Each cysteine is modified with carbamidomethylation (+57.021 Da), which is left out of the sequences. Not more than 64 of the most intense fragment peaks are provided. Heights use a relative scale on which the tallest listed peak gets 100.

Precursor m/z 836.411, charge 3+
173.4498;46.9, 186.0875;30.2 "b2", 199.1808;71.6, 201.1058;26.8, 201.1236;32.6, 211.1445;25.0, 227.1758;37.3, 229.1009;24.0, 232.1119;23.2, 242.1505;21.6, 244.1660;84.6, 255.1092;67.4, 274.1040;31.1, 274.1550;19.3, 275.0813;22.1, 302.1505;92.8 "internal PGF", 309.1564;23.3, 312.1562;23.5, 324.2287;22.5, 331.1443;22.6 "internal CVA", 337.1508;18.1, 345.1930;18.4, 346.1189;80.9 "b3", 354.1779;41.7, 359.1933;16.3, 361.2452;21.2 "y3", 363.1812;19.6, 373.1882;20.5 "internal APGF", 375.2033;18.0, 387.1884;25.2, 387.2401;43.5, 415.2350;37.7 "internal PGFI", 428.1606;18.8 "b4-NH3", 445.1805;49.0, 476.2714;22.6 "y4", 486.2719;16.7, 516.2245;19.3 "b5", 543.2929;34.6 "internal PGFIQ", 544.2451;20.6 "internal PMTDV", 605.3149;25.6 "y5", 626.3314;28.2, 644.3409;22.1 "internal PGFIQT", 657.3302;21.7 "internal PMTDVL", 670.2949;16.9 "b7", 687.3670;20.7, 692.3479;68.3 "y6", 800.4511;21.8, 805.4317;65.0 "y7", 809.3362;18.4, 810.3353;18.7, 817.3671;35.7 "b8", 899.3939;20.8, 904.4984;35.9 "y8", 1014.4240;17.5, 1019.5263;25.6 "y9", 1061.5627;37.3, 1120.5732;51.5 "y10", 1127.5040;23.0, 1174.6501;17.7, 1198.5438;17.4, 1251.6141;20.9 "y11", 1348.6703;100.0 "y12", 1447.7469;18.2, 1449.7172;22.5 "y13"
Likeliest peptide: ANCVAPGFIQTPMTDVLSEDTIK, probability 99%
Mods: only the fixed ones
Chemical formula: C108H175N27O37S2
Calculated monoisotopic mass: 2506.2084 Da
Intensity explained: 45%
Species: Fusobacterium nucleatum

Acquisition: The sample comes from Fusobacterium nucleatum subsp. nucleatum ATCC 23726. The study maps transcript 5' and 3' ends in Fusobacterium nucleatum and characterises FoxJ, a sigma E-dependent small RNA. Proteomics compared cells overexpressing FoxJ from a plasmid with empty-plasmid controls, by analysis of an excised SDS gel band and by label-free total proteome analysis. Conditions of this sample: strain: ATCC 23726; material: cells; genome: NZ_CP028109.1. Proteins were subjected to digestion with trypsin. The mass spectrometer used was Orbitrap Fusion, with HCD as the fragmentation method.